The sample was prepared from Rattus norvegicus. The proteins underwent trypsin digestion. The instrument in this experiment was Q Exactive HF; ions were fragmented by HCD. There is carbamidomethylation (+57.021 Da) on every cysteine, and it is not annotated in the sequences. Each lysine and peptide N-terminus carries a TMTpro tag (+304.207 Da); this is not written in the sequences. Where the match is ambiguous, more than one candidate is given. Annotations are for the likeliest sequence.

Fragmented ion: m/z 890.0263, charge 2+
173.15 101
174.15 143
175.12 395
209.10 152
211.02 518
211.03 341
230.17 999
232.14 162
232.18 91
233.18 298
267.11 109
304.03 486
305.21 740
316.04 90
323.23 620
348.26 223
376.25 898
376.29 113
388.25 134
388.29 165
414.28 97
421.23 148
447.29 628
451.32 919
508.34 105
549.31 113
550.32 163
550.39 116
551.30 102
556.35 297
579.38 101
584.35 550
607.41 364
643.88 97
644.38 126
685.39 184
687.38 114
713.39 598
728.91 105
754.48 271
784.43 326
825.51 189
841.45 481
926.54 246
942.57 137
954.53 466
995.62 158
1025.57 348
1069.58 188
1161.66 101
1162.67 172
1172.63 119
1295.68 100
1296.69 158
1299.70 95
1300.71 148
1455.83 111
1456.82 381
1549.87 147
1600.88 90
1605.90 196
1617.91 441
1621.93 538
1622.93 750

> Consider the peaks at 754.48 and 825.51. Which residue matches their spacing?
The residue mass of alanine (A) is 71.04, which matches the gap of 71.03.

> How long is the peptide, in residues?
The peptide has 12 residues.

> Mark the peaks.
451.32 is y1 +K; 550.39 is y2 +V; 607.41 is y3 +G; 754.48 is y4 +F; 825.51 is y5 +A; 995.62 is y7 +GL; 376.25 is b1 +A; 447.29 is b2 +A; 584.35 is b3 +H; 713.39 is b4 +E; 784.43 is b5 +A; 841.45 is b6 +G; 421.23 is b6^2; 954.53 is b7 +L; 1025.57 is b8 +A; 1172.63 is b9 +F; 348.26 is a1; 556.35 is a3; 685.39 is a4; 926.54 is a7; 305.21 is cleaved tag

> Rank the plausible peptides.
AAHEAGLAFGVK
ID confidence: secure, 99%
Close rivals: -

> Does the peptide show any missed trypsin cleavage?
Count: 0.